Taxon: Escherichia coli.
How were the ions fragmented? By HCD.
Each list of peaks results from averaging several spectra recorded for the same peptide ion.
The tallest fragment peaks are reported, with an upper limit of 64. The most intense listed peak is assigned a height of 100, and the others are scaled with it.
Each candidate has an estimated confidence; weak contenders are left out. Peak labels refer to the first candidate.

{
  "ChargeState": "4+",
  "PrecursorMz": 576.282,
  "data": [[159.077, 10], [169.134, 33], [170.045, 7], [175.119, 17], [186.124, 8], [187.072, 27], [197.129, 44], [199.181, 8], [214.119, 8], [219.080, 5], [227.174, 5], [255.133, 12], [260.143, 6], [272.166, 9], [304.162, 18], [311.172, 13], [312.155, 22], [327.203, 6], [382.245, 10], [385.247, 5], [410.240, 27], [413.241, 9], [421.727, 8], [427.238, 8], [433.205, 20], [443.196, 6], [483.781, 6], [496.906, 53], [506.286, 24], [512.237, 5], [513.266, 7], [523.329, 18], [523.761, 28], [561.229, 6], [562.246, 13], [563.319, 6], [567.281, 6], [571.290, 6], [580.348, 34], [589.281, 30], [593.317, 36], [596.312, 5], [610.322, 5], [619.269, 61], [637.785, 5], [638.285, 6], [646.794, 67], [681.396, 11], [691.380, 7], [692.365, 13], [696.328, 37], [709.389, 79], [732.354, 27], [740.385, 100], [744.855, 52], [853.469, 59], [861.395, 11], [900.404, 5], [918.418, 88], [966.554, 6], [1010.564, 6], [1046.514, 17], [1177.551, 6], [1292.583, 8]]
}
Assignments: 175.12 = y1 +R | 304.16 = y2 +E | 433.21 = y3 +E | 562.25 = y4 +E | 619.27 = y5 +G | 732.35 = y6 +I | 861.40 = y7 +E | 918.42 = y8 +G | 1046.51 = y9 +K | 523.76 = y9++ | 1177.55 = y10 +M | 589.28 = y10++ | 1292.58 = y11 +D | 646.79 = y11++ | 696.33 = y12++ +V | 744.86 = y13++ +P | 496.91 = y13+++ | 900.40 = y8-H2O | 637.79 = y11-H2O++ | 638.29 = y11-NH3++ | 159.08 = internal GE-CO | 169.13 = internal PV-CO | 186.12 = internal KG | 187.07 = internal GE | 197.13 = internal PV | 214.12 = internal NV | 260.14 = internal MK | 312.16 = internal PVD | 327.20 = internal NVL | 443.20 = internal PVDM | 571.29 = internal PVDMK
Top hit: [+57.0215]-IMNVLGEPVDMKGEIGEEER (prob. 50%) / IM[+57.0215]NVLGEPVDMKGEIGEEER (prob. 40%) / IMNVLGE[+57.0215]PVDMKGEIGEEER (prob. 5%)
The site of the modification is ambiguous.